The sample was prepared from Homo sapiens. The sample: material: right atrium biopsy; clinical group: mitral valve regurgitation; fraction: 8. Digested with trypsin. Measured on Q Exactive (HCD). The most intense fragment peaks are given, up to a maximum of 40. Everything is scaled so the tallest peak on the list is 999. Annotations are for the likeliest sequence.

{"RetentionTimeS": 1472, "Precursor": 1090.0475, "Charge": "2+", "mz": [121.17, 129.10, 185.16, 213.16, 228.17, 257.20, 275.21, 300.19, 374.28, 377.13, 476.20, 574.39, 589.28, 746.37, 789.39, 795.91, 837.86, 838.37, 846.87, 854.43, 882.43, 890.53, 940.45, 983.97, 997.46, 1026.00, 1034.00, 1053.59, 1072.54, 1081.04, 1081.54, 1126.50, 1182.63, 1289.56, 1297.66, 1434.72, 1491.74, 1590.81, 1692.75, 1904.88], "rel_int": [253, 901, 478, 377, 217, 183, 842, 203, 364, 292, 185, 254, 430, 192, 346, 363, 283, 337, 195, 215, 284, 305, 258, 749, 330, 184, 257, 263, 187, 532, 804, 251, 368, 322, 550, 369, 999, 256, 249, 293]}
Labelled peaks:
275.21	y2
374.28	y3
574.39	y5
890.53	y8
1053.59	y9
1182.63	y10
1297.66	y11
1434.72	y12
1491.74	y13
746.37	y13^2
1590.81	y14
795.91	y14^2
940.45	y17^2
983.97	y18^2
213.16	b2
300.19	b3
589.28	b6
882.43	b9
997.46	b10
1126.50	b11
1289.56	b12
846.87	b16^2
1904.88	b18
129.10	y1-H2O
257.20	y2-H2O
837.86	b16-H2O^2
185.16	a2
854.43	a9
1081.04	precursor-H2O^2
1081.54	precursor-NH3^2
228.17	VK internal
377.13	SSSD internal
838.37	b16-H2O^2 13C
Likeliest peptide: IVSSSDVGHDEYSTQSLVKK - 0.99
Mods: none
Theoretical neutral mass: 2178.0804 Da
Bond coverage: 13 of 19
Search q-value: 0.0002
Protein match: Spectrin beta chain, non-erythrocytic 1 (SPTBN1, Q01082)
Neutral mass: 2178.080 Da
Order not fixed by the main ion series: I1-V2, S4-D6, S13-Q15